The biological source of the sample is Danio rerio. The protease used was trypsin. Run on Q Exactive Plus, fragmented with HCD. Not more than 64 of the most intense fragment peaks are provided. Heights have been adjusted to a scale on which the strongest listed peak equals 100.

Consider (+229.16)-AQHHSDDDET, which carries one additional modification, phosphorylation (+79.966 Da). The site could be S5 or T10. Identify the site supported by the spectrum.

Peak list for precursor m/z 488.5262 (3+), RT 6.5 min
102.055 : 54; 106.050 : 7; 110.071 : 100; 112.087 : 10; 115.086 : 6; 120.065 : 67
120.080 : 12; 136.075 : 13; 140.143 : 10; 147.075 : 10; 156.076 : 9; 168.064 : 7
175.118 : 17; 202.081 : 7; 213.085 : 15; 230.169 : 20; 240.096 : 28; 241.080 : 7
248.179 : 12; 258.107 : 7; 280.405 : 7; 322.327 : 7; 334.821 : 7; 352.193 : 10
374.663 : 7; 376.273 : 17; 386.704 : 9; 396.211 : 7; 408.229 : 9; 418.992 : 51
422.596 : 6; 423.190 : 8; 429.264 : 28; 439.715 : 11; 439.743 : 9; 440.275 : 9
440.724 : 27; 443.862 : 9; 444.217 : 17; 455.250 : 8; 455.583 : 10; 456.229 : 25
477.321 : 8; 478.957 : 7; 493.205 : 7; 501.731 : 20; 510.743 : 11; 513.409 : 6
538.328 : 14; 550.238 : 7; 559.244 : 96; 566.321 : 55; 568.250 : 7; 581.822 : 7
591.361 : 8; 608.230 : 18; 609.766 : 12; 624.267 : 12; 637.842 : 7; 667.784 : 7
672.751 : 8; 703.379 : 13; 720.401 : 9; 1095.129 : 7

S5 accounts for y1 at 120.065, b8 2+ at 608.230 and b9 2+ at 672.751, which T10 cannot do. It is on S5, making the peptide (+229.16)-AQHHS(+79.97)DDDET.

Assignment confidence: secure, 99%
Peak assignments:
y1-H2O 102.055
immonium H 110.071
y1 120.065
intact tag 230.169
b4 2+ 352.193
b5-H3PO4 2+ 386.704
b2 429.264
b6-H3PO4 2+ 444.217
b6 2+ 493.205
b7-H3PO4 2+ 501.731
a3 538.328
b8-H3PO4 2+ 559.244
b3 566.321
b8 2+ 608.230
b9 2+ 672.751
b4 703.379